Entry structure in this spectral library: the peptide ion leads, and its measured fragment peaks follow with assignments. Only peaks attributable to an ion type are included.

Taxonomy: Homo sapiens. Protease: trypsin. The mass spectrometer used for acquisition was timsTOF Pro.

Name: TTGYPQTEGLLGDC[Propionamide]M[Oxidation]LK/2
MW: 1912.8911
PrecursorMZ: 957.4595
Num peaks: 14
327.1655 6 int(PQT)
395.1939 13 a4
423.1849 11 b4
648.3032 10 b6
749.3452 17 b7
753.3226 15 y6
856.4014 7 y15++
866.4191 17 y7
898.4286 6 y16-NH3++
935.4156 7 b9
1036.5083 14 y9
1165.5612 7 y10
1473.6974 19 y13-H2O
1491.7156 100 y13
P(correct): 99%